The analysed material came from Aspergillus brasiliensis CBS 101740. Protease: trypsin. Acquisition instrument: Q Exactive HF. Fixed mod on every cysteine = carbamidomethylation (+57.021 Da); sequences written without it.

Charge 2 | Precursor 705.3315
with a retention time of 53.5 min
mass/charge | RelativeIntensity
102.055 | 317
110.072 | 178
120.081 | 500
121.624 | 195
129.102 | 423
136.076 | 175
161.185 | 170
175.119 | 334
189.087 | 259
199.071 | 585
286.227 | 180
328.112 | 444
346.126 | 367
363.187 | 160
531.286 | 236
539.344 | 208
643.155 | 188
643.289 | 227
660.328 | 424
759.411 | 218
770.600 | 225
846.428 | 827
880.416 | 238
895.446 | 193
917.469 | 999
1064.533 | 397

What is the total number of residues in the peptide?
Residue count: 12.

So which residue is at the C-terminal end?
Arginine, written R.

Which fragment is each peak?
y1 = 175.119, y4 = 531.286, y5 = 660.328, y6 = 759.411, y7 = 846.428, y8 = 917.469, y9 = 1064.533, b3 = 346.126, b2-H2O = 199.071, b3-H2O = 328.112, a2 = 189.087, imm(E) = 102.055, imm(F) = 120.081

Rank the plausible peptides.
DTEFASVEELNR
ID confidence: confident, 99%

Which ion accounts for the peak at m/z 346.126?
m/z 346.126: b3, the first 3 residues (DTE), charge 1+.